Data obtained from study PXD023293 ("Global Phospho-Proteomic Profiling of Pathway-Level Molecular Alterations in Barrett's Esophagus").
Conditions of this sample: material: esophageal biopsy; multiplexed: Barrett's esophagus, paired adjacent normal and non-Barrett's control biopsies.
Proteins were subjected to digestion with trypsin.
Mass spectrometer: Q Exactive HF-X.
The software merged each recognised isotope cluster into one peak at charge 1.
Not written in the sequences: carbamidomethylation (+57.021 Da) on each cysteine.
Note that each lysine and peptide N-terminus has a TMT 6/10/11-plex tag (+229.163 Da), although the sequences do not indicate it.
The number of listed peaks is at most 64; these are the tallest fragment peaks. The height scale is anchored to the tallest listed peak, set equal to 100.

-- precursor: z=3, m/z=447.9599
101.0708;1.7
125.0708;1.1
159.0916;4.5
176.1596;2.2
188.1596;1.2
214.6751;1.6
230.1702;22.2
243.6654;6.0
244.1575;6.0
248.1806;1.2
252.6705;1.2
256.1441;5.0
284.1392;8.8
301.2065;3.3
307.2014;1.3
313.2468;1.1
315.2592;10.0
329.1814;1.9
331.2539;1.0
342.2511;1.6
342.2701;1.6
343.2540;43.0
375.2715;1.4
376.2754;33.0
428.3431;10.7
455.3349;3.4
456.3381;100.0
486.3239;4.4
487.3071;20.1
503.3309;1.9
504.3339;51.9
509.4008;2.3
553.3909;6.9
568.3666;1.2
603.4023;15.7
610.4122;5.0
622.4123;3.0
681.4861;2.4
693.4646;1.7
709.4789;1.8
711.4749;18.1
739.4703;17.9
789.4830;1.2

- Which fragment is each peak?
  376.2754 [y1] | 504.3339 [y2] | 252.6705 [y2 2+] | 603.4023 [y3] | 789.4830 [y4] | 343.2540 [b1] | 456.3381 [b2] | 553.3909 [b3] | 739.4703 [b4] | 486.3239 [y2-H2O] | 487.3071 [y2-NH3] | 244.1575 [y2-NH3 2+] | 315.2592 [a1] | 428.3431 [a2] | 711.4749 [a4] | 256.1441 [int PW-CO] | 284.1392 [int PW] | 101.0708 [imm. Q] | 159.0916 [imm. W] | 230.1702 [tag ion]

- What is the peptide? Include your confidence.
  {"LIPWVQK": "firm"}

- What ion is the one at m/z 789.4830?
  The peak at m/z 789.4830 is y4: the last 4 residues (WVQK), charge 1+.

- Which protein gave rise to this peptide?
  Chymotrypsinogen B2 (CTRB2, Q6GPI1), residues 252 to 258; number of other genes with the same peptide: 2.

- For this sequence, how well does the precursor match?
  The calculated value is m/z 447.9601, and the resulting error is -0.5 ppm.